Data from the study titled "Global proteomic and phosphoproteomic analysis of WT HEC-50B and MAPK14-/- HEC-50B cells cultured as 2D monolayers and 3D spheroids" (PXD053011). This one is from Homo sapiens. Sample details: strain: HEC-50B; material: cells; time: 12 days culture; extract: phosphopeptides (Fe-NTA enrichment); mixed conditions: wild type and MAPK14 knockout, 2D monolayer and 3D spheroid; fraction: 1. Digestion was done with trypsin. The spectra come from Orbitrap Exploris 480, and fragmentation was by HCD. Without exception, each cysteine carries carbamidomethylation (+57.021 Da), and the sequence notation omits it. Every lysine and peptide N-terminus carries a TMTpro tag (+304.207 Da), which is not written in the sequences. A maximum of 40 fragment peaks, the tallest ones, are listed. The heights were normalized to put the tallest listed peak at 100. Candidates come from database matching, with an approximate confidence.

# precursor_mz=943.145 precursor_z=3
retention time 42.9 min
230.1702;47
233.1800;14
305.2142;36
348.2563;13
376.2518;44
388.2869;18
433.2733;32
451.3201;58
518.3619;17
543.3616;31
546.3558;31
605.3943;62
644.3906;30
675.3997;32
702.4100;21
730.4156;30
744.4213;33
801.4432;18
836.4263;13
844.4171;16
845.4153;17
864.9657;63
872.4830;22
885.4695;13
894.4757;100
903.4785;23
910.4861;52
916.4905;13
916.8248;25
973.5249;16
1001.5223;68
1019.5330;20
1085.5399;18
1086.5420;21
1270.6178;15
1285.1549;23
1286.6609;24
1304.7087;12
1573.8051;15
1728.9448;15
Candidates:
1. AGLES(+79.97)GAEPGDGDSDTTKK | 0.99
Mods: phosphorylation on S5 | Molecular formula: C97[13C]21H195N24[15N]6O46P | Theoretical neutral mass: 2826.4106 Da | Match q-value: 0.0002 | Source protein: H/ACA ribonucleoprotein complex subunit DKC1 (DKC1, O60832) | Residues: 481-499
Peak assignments:
- intact tag, 305.21
- a1, 348.26
- b1, 376.25
- b2, 433.27
- y1, 451.32
- a3, 518.36
- y4++, 543.36
- b3, 546.36
- y6++, 644.39
- b4, 675.40
- y8++, 730.42
- b5-H3PO4, 744.42
- b6-H3PO4, 801.44
- y11++, 864.97
- b7-H3PO4, 872.48
- prec-H3PO4+++, 910.49
- b8-H3PO4, 1001.52
- b11-H3PO4, 1270.62